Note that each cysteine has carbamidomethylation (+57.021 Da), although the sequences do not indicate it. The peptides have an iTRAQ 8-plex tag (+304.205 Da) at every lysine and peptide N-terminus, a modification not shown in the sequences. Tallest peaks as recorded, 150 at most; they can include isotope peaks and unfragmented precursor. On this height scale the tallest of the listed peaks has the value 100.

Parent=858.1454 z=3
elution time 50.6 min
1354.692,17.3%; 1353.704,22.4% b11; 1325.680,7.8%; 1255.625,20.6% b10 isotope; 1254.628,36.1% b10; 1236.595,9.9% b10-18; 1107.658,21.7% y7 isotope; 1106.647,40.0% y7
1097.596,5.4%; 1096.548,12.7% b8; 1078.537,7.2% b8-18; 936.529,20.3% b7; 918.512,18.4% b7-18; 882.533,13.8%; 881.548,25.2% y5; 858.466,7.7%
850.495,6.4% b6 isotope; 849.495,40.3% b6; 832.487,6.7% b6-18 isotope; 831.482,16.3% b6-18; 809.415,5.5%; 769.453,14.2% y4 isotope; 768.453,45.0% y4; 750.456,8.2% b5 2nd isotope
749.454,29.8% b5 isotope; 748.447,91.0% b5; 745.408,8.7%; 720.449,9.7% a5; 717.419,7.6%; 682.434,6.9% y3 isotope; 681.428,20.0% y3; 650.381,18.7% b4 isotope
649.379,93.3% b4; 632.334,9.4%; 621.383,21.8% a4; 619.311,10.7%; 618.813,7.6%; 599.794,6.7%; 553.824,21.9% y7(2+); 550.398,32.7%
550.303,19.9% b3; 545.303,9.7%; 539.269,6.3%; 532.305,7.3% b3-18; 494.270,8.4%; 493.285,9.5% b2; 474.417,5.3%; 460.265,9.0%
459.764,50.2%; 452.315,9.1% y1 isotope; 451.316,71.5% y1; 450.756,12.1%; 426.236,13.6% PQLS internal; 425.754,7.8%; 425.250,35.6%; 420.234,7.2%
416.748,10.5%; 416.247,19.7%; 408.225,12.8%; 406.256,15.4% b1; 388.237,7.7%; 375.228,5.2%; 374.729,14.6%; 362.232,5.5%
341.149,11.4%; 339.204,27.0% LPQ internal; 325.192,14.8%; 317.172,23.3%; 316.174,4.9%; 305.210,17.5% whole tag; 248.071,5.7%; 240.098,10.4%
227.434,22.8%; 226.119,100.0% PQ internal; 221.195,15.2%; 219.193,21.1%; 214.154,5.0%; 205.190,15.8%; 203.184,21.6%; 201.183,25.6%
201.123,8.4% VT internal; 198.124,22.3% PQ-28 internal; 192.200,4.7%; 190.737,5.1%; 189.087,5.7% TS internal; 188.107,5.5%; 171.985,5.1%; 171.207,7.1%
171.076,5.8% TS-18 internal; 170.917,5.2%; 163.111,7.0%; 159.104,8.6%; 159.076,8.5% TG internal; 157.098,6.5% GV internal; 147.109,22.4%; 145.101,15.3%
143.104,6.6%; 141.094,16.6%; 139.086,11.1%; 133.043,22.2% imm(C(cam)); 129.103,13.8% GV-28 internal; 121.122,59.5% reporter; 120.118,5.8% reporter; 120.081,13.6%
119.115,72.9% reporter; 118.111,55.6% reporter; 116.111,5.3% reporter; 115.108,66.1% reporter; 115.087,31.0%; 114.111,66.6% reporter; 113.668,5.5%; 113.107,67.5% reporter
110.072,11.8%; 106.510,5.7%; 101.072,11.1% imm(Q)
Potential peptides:
#1 TSGVVTSCTGVLPQLSMVK - 99%
Chemical formula: C97[13C]14H194N28[15N]2O34S2
Calculated mass: 2571.4226 Da
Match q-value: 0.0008
Precursor neutral mass: 2571.414 Da
Stretches of unproven order: T9-G10, P13-Q14, M17-V18

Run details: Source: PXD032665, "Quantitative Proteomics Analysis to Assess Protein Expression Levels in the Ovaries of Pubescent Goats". The sample material stems from Capra hircus. The sample: strain: Anhui white goat; material: ovary; itraq mix: prepubertal and pubertal ovaries. Cleaved with trypsin. Source instrument: Q Exactive HF.